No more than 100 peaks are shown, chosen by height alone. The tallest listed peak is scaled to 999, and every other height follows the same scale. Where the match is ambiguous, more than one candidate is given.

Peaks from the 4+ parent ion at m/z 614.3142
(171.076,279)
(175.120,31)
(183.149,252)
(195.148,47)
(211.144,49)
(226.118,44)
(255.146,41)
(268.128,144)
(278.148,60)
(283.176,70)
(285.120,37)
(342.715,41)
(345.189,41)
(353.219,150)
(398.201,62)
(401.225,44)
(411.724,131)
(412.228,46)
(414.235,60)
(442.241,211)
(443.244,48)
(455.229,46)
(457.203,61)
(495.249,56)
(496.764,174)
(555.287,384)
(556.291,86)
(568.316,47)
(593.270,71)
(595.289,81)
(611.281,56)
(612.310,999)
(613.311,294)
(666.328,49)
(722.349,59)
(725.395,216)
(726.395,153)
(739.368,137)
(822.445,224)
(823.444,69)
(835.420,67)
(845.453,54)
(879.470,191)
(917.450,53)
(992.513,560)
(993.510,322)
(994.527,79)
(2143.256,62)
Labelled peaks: 175.120 y1, 442.241 y4, 555.287 y5, 278.148 y5++, 612.310 y6, 725.395 y7, 822.445 y8, 411.724 y8++, 879.470 y9, 992.513 y10, 496.764 y10++, 845.453 y17++, 268.128 b3, 611.281 b8, 255.146 y2-NH3, 595.289 y6-NH3, 593.270 b8-H2O, 666.328 b16-H2O++, 171.076 int. P(ox)G, 183.149 int. PI-CO, 211.144 int. PI, 226.118 int. GAP, 283.176 int. PGK, 398.201 int. PGKD, 414.235 int. KDGL, 455.229 int. PGKDG, 457.203 int. P(ox)GSAGA, 412.228 y8++ 13C, 443.244 y4 13C, 556.291 y5 13C, 613.311 y6 13C, 726.395 y7 13C, 823.444 y8 13C, 993.510 y10 13C
Sequence: GPP(ox)GSAGAPGKDGLNGLP(ox)GPIGP(ox)P(ox)GPR (less likely, 30%); else GP(ox)PGSAGAPGKDGLNGLP(ox)GPIGP(ox)P(ox)GPR (less likely, 20%); else GPP(ox)GSAGAPGKDGLNGLP(ox)GPIGP(ox)PGP(ox)R (less likely, 10%); else GP(ox)PGSAGAPGKDGLNGLP(ox)GPIGP(ox)PGP(ox)R (less likely, 5%)
Neutral mass: 2453.228 Da

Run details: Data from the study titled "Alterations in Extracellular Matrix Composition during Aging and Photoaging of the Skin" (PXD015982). Organism(s): Homo sapiens. Conditions of this sample: material: skin, inner arm (sun-protected); extract: insoluble ECM fraction (CNBr digest). The enzyme used for digestion was trypsin. Instrument used: LTQ Orbitrap Velos.